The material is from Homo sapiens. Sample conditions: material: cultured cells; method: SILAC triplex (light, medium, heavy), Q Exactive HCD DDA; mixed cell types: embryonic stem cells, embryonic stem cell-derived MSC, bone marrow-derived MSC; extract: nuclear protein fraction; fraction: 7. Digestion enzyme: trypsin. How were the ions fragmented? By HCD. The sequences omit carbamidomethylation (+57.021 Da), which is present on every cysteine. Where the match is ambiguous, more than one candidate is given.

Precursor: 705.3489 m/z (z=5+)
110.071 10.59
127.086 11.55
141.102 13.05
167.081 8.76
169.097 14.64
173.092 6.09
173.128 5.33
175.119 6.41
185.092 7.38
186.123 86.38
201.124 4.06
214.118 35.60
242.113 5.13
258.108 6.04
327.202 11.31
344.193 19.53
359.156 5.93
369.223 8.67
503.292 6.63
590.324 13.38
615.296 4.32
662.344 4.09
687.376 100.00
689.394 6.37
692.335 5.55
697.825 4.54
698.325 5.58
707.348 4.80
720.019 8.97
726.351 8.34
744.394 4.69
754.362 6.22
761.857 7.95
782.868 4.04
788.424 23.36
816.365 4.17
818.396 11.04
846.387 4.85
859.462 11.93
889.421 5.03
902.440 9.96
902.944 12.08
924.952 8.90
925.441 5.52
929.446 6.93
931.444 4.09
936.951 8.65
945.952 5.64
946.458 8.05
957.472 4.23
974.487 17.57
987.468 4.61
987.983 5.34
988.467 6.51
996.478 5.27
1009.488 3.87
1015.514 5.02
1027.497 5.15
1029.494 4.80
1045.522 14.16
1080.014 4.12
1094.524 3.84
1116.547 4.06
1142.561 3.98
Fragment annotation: 175.119 = y1, 503.292 = y5, 590.324 = y6, 687.376 = y7, 344.193 = y7++, 788.424 = y8, 859.462 = y9, 974.487 = y10, 1045.522 = y11, 214.118 = b2, 327.202 = b3, 1142.561 = b11, 692.335 = b14++, 924.952 = b19++, 1094.524 = b23-NH3++, 186.123 = a2, 141.102 = int. PA-CO, 167.081 = int. PS-H2O, 169.097 = int. PA, 173.092 = int. TA, 173.128 = int. LS-CO, 185.092 = int. PS, 201.124 = int. LS, 242.113 = int. PGS, 258.108 = int. AAD, 359.156 = int. TAAD, 110.071 = imm H
What it could be:
1) NVLSDSRPAMAPGSSHLGAPASTTTAADATPSGSLAR | probable
Calculated mass: 3521.7169 Da
Share of listed intensity explained: 67%
Bonds covered: 13 of 36
Protein: Coronin-1B (CORO1B, Q9BR76)
Position in protein: 410-446
Organism: Homo sapiens
Order taken from the database: N1-V2, S4-A11, P12-S14, S15-A19, P20-A26, G33-A36